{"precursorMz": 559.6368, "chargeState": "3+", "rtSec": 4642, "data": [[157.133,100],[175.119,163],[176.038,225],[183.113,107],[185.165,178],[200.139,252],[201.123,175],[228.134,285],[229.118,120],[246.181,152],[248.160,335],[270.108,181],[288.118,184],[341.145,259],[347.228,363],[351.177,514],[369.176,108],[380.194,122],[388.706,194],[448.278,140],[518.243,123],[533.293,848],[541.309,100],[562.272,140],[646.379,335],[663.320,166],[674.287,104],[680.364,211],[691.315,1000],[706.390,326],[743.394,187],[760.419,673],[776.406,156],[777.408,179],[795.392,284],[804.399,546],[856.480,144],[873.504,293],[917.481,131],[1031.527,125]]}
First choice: VNHPNEILNIGETVK [near certain]
Elemental formula: C73H121N21O24; Precursor error: -0.5 ppm; Protein match: 30S ribosomal protein S1 (rpsA, Q5LVA0); Measured neutral mass: 1675.889 Da; Order taken from the database: V1-H3, P4-N5, G11-E12, V14-K15
Ions assigned:
246.181 → y2
347.228 → y3
533.293 → y5
646.379 → y6
760.419 → y7
873.504 → y8
351.177 → b3
562.272 → b5
691.315 → b6
804.399 → b7
917.481 → b8
1031.527 → b9
743.394 → y7-NH3
856.480 → y8-NH3
674.287 → b6-NH3
663.320 → a6
776.406 → a7
183.113 → internal TV-H2O
200.139 → internal LN-CO
201.123 → internal TV
228.134 → internal LN
270.108 → internal GET-H2O
288.118 → internal GET
341.145 → internal PNE

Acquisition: Organisms in this study: Alteromonas macleodii and Ruegeria pomeroyi DSS-3. The protease used was trypsin. Analysis was carried out on Orbitrap Fusion.